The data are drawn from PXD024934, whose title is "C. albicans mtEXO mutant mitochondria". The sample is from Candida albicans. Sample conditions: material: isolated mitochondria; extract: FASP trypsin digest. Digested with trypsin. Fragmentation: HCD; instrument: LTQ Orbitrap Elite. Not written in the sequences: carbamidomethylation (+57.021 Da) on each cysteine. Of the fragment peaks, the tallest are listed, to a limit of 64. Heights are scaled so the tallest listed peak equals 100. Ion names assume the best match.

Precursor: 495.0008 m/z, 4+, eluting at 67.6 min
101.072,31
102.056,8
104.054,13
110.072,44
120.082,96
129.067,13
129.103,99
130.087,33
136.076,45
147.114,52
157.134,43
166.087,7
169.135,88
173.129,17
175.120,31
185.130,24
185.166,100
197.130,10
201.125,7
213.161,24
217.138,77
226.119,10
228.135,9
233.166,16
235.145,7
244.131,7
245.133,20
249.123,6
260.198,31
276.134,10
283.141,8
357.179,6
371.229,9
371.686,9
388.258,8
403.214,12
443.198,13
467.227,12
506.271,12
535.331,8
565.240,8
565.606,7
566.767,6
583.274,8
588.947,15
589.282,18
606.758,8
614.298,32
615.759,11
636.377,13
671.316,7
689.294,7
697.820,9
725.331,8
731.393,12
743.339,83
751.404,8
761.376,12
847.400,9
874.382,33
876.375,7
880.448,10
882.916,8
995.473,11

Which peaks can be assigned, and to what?
  101.072 immonium Q
  102.056 immonium E
  110.072 immonium H
  120.082 immonium F
  129.103 y1-H2O
  130.087 y1-NH3
  147.114 y1
  185.166 a2
  213.161 b2
  260.198 y2
  357.179 int. LAGD
  371.229 y3-NH3
  388.258 y3
  535.331 y4
  566.767 y9^2
  588.947 y15^3
  589.282 y15^3 M+1
  636.377 y5
  671.316 b12^2
  751.404 y6
  761.376 y12^2
  847.400 y14^2
  880.448 y7
  882.916 y15^2
  995.473 y8

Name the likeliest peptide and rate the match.
VLAGDKFNHDEDTFQLK [99%]
Further peaks fit a co-eluting peptide: LMEFYER (2+, m/z 494.24): y1 175.120, b2 245.133, y3 467.227, y4 614.298, y5 743.339, y6 874.382